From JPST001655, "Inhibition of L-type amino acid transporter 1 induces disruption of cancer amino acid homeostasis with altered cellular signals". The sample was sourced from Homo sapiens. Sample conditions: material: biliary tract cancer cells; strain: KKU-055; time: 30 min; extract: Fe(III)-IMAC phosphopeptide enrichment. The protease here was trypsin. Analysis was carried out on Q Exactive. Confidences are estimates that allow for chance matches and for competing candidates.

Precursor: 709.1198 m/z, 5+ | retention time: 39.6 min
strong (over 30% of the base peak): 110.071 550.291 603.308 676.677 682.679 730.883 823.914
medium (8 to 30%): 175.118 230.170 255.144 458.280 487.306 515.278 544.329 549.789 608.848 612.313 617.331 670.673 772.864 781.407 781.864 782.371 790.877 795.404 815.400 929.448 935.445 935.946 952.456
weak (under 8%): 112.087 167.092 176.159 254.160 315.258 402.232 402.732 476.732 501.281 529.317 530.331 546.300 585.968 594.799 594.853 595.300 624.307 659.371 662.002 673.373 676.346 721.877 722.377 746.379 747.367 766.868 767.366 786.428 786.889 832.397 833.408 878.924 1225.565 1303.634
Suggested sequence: [+229.1629]-IDASK[+229.1629]NEEDEGHSNSS[+79.9663]PRHS[+79.9663]EAATAQR
Confidence in the match: 0.65
Not ruled out: [+229.1629]-IDASK[+229.1629]NEEDEGHS[+79.9663]NSSPRHS[+79.9663]EAATAQR [0.15]; [+229.1629]-IDASK[+229.1629]NEEDEGHS[+79.9663]NSS[+79.9663]PRHSEAATAQR [0.10]
From protein: Heterogeneous nuclear ribonucleoprotein D0 (HNRNPD, Q14103)
Residues: 68-94
Taxon: Homo sapiens
Observed mass: 3540.563 Da
Peak identities (first sequence): y1 at 175.12; y5 at 546.30; y6 at 617.33; y7 at 746.38; b2 at 458.28; b3 at 529.32; b5^2+ at 487.31; b6^2+ at 544.33; b7^2+ at 608.85; b8^2+ at 673.37; b9^2+ at 730.88; b10^2+ at 795.40; b11^2+ at 823.91; b12^3+ at 595.30; b13^3+ at 624.31; y8-98 at 815.40; y9-98 at 952.46; y9-98^2+ at 476.73; y11-98^2+ at 603.31; b9-18^2+ at 721.88; b9-17^2+ at 722.38; b10-17^2+ at 786.89; a1 at 315.26; int. PR at 254.16; immonium H at 110.07; immonium R-17 at 112.09; intact tag at 230.17